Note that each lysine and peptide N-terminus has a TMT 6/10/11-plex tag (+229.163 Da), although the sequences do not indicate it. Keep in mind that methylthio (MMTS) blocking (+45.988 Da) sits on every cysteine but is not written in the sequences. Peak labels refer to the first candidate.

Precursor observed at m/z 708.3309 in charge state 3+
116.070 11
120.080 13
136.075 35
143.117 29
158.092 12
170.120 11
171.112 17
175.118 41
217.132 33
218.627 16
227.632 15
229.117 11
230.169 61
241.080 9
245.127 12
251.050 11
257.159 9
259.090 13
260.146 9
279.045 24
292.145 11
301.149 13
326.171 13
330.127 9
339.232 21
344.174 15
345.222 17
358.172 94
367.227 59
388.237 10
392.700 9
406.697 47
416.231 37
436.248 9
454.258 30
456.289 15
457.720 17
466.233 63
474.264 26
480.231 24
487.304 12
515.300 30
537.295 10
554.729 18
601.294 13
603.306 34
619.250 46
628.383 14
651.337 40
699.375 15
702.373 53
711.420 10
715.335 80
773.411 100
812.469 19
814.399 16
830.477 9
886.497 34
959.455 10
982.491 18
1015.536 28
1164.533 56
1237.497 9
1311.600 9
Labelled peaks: y1 +R at 175.118, y3 +AV at 345.222, y4 +E at 474.264, y5 +E at 603.306, y6 +V at 702.373, y7 +A at 773.411, y8 +I at 886.497, y9 +E at 1015.536, y10 +C at 1164.533, y11 +F at 1311.600, b1 +H at 367.227, b2 +S at 454.258, b2++ at 227.632, b3 +M(+15.99) at 601.294, b3++ at 301.149, b4 +N at 715.335, b4++ at 358.172, b5++ +P at 406.697, b6 +F at 959.455, b6++ at 480.231, b7++ +C at 554.729, b8 +E at 1237.497, b8++ at 619.250, y1-NH3 at 158.092, y2-NH3 at 257.159, b2-H2O at 436.248, b2-H2O++ at 218.627, b3-CH4SO at 537.295, b3-H2O++ at 292.145, b4-CH4SO at 651.337, a1 at 339.232, internal-AV-CO at 143.117, internal-AV at 171.112, internal-PF-CO at 217.132, internal-VE at 229.117, internal-EE-H2O at 241.080, internal-PF at 245.127, internal-CE-CO at 251.050, internal-EE at 259.090, internal-CE at 279.045, internal-EEA at 330.127, immonium F at 120.080, cleaved tag at 230.169
Assignment: HSM(+15.99)NPFCEIAVEEAVR
Conf.: firm, 99%
Modified residues: oxidation on M3
Formula: C87[13C]4H144N23[15N]O28S3
Share of listed intensity explained: 76%
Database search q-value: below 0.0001
Precursor neutral mass: 2121.971 Da

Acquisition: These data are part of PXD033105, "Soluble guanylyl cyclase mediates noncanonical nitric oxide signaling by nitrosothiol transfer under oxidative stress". Species in the dataset: Mus musculus and Rattus norvegicus. The proteins had been digested by trypsin. Tandem mass spectra were obtained on Q Exactive HF.